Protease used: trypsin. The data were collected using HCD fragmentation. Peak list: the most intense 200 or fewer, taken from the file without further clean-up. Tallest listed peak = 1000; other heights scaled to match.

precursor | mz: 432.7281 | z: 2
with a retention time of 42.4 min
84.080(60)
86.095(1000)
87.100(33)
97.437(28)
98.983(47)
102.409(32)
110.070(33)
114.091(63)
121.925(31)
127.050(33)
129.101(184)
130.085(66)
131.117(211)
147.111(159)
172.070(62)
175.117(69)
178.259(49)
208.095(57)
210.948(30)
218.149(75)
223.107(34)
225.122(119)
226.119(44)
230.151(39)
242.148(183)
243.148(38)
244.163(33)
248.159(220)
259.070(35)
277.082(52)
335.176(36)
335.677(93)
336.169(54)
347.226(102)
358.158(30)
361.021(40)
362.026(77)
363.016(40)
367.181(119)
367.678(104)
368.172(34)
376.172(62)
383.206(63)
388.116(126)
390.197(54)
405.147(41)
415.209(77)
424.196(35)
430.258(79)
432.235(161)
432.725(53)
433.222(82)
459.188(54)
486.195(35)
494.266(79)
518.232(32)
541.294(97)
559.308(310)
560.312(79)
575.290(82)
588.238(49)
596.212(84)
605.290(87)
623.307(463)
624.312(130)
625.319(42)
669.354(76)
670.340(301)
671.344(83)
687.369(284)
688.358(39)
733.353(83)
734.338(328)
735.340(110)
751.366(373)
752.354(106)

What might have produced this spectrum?
IQEM[+15.9949]VTK (confidence 99%)

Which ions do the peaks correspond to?
147.111 y_1 | 248.159 y_2 | 347.226 y_3 | 494.266 y_4 | 623.307 y_5 | 751.366 y_6 | 242.148 b_2 | 518.232 b_4 | 129.101 y_1-H2O | 130.085 y_1-NH3 | 230.151 y_2-H2O | 559.308 y_5-CH4SO | 605.290 y_5-H2O | 687.369 y_6-CH4SO | 733.353 y_6-H2O | 734.338 y_6-NH3 | 367.181 y_6-H2O^2 | 367.678 y_6-NH3^2 | 225.122 b_2-NH3 | 432.725 precursor^2 | 277.082 int(EM[+15.9949]) | 84.080 immonium K-NH3 | 86.095 immonium L/I | 87.100 immonium L/I isotope | 560.312 y_5-CH4SO isotope | 624.312 y_5 isotope | 625.319 y_5 2nd isotope | 735.340 y_6-NH3 isotope